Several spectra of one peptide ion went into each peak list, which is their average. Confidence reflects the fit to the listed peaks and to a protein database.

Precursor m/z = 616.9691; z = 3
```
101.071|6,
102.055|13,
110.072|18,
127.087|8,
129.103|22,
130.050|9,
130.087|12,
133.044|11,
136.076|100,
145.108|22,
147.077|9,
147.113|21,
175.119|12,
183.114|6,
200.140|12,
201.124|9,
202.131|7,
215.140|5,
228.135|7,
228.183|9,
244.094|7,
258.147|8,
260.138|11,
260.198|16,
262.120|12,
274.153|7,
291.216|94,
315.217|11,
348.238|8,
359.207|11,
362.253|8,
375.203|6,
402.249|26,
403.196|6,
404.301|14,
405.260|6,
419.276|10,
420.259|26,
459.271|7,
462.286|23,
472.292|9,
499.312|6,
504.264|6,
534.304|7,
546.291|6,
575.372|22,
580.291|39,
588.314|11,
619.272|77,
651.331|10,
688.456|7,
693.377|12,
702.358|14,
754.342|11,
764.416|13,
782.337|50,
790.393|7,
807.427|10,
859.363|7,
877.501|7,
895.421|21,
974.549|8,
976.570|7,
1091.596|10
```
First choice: [+144.1021]-EETDYLFNLC[+57.0215]EK[+144.1021] 99%
Formula: C76[13C]6H125N17[15N]2O27S
Marked peaks: y1 (291.216) | y2 (420.259) | y3 (580.291) | y4 (693.377) | y5 (807.427) | b1 (274.153) | b2 (403.196) | b4 (619.272) | b5 (782.337) | b6 (895.421) | y2-H2O (402.249) | y5-NH3 (790.393) | a2 (375.203) | a5 (754.342) | int(NL-CO) (200.140) | int(NL) (228.135) | int(FN) (262.120) | imm E (102.055) | imm C(cam) (133.044) | imm Y (136.076) | intact tag (145.108)

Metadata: The sample originates from Plasmodium falciparum. MS2 fragmentation method: HCD.